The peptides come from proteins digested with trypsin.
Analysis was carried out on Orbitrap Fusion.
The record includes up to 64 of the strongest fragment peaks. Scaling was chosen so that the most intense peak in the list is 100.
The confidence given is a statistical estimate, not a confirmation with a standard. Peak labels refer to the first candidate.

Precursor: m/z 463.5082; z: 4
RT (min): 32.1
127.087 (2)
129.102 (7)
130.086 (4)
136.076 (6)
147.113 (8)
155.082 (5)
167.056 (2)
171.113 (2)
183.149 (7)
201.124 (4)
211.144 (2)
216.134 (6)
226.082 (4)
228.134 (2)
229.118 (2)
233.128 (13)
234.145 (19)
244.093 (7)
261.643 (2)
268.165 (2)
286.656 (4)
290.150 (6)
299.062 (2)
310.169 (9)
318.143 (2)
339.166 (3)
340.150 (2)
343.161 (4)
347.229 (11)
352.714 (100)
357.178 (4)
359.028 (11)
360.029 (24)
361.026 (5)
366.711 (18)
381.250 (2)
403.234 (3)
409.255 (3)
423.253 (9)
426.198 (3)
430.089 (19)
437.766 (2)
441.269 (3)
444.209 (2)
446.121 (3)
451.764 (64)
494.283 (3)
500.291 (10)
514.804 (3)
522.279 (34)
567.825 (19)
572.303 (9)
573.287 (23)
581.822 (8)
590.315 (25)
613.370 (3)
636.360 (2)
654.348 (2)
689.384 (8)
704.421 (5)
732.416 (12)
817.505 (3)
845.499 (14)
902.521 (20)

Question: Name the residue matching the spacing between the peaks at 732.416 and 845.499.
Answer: The peaks are 113.083 apart, matching leucine or isoleucine (L/I) with residue mass 113.084.

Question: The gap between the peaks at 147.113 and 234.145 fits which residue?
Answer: The distance between the peaks is 87.032, which fits the residue mass of serine (S), 87.032.

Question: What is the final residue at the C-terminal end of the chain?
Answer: K, lysine.

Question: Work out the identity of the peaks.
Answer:
- 147.11: y1
- 234.15: y2
- 347.23: y3
- 590.32: y5
- 689.38: y6
- 522.28: b4
- 261.64: b4^2
- 310.17: b5^2
- 732.42: b6
- 366.71: b6^2
- 845.50: b7
- 423.25: b7^2
- 902.52: b8
- 451.76: b8^2
- 500.29: b9^2
- 581.82: b10^2
- 129.10: y1-H2O
- 130.09: y1-NH3
- 216.13: y2-H2O
- 572.30: y5-H2O
- 573.29: y5-NH3
- 286.66: y5-H2O^2
- 494.28: a4
- 704.42: a6
- 817.51: a7
- 127.09: int(GP-CO)
- 155.08: int(GP)
- 171.11: int(LG)
- 183.15: int(PI-CO)
- 201.12: int(LS)
- 211.14: int(PI)
- 228.13: int(VQ)
- 229.12: int(DL)
- 244.09: int(QD)
- 268.17: int(LGP)
- 318.14: int(GPY)
- 343.16: int(VQD)
- 357.18: int(QDL)
- 381.25: int(PILG)
- 444.21: int(QDLS)
- 136.08: imm Y

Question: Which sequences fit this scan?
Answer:
* VREHPILGPYVQDLSK, probability 99%

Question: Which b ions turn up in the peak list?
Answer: b4, b5, b6, b7, b8, b9 and b10.

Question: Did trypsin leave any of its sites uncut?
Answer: 1 (after R2).